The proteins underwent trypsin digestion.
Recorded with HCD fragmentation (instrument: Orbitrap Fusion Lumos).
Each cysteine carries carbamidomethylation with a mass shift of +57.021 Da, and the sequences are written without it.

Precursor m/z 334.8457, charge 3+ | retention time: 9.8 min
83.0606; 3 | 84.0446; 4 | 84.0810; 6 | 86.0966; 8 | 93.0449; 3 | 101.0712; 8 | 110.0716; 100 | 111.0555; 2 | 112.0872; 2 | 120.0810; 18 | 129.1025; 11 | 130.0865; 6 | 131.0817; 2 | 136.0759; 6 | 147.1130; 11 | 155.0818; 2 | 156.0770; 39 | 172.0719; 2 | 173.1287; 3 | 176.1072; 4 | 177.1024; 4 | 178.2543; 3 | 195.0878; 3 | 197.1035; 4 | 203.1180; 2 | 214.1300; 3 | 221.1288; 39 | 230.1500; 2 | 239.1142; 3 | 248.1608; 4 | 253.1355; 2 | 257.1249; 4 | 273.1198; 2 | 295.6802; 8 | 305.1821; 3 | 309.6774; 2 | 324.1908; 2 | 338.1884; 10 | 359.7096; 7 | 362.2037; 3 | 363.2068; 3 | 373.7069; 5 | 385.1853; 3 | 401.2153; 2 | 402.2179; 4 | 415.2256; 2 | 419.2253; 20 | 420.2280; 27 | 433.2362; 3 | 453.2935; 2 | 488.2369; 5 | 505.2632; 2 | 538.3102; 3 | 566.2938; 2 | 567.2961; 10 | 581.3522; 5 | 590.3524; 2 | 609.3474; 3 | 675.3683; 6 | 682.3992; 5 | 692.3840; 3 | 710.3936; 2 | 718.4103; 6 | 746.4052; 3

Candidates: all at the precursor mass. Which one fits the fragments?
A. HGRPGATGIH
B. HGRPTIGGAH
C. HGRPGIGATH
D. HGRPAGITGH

Answer: C
b and y ions matched in the spectrum: 5 for A, 3 for B, 12 for C and 3 for D.

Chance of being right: 0.99
Peak labels: 86.0966 -> imm L/I, 110.0716 -> imm H, 112.0872 -> imm R-NH3, 155.0818 -> int(PG), 156.0770 -> y1, 195.0878 -> b2, 214.1300 -> int(GR), 239.1142 -> y2-H2O, 253.1355 -> b5++, 257.1249 -> y2, 309.6774 -> b6++, 338.1884 -> b7++, 373.7069 -> b8++, 385.1853 -> y4, 415.2256 -> b9-H2O++, 433.2362 -> y9++, 488.2369 -> b5-NH3, 505.2632 -> b5, 675.3683 -> b7, 718.4103 -> a8, 746.4052 -> b8